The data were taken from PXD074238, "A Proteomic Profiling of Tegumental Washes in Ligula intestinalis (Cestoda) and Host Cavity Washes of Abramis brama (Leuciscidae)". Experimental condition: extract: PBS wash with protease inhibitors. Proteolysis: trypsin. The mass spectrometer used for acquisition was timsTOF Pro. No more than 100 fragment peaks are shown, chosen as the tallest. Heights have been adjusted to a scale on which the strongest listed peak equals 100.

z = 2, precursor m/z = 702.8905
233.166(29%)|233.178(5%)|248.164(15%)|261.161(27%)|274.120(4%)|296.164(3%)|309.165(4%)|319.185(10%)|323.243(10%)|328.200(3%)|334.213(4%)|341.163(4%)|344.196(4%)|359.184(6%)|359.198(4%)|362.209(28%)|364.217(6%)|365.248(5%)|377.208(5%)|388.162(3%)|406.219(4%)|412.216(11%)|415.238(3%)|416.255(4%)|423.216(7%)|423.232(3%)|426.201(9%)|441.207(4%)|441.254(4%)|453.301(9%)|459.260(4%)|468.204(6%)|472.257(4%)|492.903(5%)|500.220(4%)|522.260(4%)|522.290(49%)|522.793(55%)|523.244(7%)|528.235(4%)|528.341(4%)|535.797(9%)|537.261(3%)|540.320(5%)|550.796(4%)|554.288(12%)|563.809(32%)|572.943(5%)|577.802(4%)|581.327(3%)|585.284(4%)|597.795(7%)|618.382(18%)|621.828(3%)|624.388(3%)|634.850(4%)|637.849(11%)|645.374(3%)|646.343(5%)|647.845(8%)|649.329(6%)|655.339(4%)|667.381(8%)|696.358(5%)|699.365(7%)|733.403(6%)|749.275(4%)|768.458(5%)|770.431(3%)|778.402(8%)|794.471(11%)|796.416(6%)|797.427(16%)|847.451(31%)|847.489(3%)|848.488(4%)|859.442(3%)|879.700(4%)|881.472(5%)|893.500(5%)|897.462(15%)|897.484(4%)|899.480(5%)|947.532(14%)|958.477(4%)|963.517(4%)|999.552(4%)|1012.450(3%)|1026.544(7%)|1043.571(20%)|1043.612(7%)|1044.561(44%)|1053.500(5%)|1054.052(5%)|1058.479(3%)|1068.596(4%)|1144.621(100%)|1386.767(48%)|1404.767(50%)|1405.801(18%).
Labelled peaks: {"y10": 1144.621, "y9 2+ isotope": 522.793, "precursor": 1404.767, "y9 2+": 522.290, "y10-H2O 2+": 563.809, "y7": 847.451, "a2": 233.166, "b3": 362.209, "b2": 261.161, "y9": 1043.571, "y5": 618.382, "y2": 248.164, "PVND internal": 426.201, "PVNDKL internal": 667.381, "y9-NH3": 1026.544, "y6": 733.403, "y11 2+": 646.343, "b5-H2O": 540.320, "y3": 377.208, "b8-H2O": 897.484, "y3-H2O": 359.198, "b3-H2O": 344.196, "a3": 334.213, "b4": 459.260, "b4-H2O": 441.254, "b6-NH3": 655.339}
First choice: LFTPVNDKLETK [confident]
PTMs: none
Neutral mass: 1403.766 Da
Order not shown by the fragments: K8-L9, T11-K12